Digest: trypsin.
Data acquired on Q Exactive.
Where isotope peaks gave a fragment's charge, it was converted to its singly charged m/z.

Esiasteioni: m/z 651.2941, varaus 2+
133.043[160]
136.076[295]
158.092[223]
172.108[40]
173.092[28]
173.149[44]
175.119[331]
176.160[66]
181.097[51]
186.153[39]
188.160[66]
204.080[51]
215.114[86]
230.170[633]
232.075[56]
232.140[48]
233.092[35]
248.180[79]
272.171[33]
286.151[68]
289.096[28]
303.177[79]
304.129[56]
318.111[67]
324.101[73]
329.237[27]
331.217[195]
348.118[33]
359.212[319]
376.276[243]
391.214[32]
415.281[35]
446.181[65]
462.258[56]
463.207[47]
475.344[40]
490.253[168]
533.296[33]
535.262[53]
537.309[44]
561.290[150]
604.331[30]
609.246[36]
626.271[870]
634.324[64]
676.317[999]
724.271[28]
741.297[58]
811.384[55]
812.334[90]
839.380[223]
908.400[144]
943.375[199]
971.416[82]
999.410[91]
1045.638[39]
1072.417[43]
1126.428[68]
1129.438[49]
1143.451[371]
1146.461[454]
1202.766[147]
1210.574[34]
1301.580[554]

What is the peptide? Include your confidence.
* [TMT6plex]-EMADYC[Carbamidomethyl]AGR (near certain)

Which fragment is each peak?
133.043 = imm. C(cam) | 136.076 = imm. Y | 158.092 = y1-NH3 | 175.119 = y1 | 204.080 = int(C[Carbamidomethyl]A-CO) | 215.114 = y2-NH3 | 230.170 = cleaved tag | 232.075 = int(C[Carbamidomethyl]A) | 232.140 = y2 | 286.151 = y3-NH3 | 289.096 = int(C[Carbamidomethyl]AG) | 303.177 = y3 | 318.111 = int(MAD) | 324.101 = int(YC[Carbamidomethyl]) | 331.217 = a1 | 359.212 = b1 | 446.181 = y4-NH3 | 462.258 = a2 | 463.207 = y4 | 490.253 = b2 | 533.296 = a3 | 561.290 = b3 | 609.246 = y5-NH3 | 626.271 = y5 | 676.317 = b4 | 724.271 = y6-NH3 | 741.297 = y6 | 811.384 = a5 | 812.334 = y7 | 839.380 = b5 | 943.375 = y8 | 971.416 = a6 | 999.410 = b6 | 1301.580 = parent

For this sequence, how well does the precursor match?
Computed m/z 651.2944, giving -0.5 ppm error.

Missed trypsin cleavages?
No missed sites.

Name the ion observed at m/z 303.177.
The ion y3 gives the peak at m/z 303.177; it corresponds to the last 3 residues (AGR), charge 1+.

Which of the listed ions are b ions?
b1, b2, b3, b4, b5 and b6.